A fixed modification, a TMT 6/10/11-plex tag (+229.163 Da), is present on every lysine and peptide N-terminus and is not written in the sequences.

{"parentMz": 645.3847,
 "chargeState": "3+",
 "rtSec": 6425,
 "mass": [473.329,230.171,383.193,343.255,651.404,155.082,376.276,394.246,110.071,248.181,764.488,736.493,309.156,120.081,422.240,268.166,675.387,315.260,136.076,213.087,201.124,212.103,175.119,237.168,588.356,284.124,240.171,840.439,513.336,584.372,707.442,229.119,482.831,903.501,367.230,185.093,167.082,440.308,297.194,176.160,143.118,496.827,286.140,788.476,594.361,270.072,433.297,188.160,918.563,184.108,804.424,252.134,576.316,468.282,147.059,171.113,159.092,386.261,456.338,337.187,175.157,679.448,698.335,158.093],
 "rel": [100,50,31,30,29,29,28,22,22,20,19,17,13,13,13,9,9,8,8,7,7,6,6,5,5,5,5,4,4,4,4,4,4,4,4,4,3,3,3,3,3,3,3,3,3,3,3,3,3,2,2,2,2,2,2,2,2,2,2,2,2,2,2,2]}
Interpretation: LPPGGIPGIDLSDPK
Match confidence: 60%
Close rivals: LPPGGLPGIDLSDPK (prob. 40%)
Ion assignments (first sequence):
mz,ion
473.329,y2
230.171,cleaved tag
383.193,internal PGID
343.255,b1
651.404,b5
376.276,y1
764.488,b6
736.493,a6
309.156,internal PPGG
422.240,internal PPGGI
268.166,internal GIP
675.387,y4
315.260,a1
212.103,internal PGG
237.168,y2²⁺
588.356,y3
903.501,y6
440.308,b2
286.140,internal GID
788.476,y5
918.563,b8
252.134,internal PPG

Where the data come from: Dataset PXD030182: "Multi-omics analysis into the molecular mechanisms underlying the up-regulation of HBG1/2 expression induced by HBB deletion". Organism(s): Homo sapiens. The sample: strain: HUDEP2; material: cells; mixed conditions: wild type and HBB knockout. Digestion protease: trypsin. The spectra come from LTQ Orbitrap, and fragmentation was by HCD.